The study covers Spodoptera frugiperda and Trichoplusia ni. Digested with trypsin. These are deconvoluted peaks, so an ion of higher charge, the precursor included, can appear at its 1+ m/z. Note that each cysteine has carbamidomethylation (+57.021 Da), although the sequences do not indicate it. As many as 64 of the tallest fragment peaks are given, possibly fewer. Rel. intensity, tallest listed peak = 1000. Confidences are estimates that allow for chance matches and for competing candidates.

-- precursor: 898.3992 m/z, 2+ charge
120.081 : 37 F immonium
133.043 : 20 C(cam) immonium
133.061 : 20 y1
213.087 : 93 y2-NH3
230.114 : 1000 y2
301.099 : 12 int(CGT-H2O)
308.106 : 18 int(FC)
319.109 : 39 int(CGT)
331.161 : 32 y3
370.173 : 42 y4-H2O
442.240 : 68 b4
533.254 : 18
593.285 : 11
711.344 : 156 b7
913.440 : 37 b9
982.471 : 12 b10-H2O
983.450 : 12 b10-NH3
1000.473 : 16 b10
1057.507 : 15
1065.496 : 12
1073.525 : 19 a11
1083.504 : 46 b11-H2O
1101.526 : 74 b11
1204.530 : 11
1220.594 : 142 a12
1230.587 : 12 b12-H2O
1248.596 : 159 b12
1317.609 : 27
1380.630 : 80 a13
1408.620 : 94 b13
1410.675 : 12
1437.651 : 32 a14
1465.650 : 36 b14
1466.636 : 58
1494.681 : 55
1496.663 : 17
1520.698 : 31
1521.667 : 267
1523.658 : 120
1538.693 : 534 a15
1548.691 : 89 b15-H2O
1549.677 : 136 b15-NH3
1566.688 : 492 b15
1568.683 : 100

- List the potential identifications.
  EGVRPGDTTSTFCGTPN
Confidence: 0.99

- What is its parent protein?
  protein kinase C (LOC118271914, A0A9R0DN94, Spodoptera frugiperda), residues 507 to 523 (not unique: other genes encoding it, 1).

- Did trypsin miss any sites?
  Zero missed sites.

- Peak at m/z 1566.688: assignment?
  Identity of m/z 1566.688: b15 - the first 15 residues (EGVRPGDTTSTFCGT), charge 1+.

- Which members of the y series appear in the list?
  y1, y2 and y3.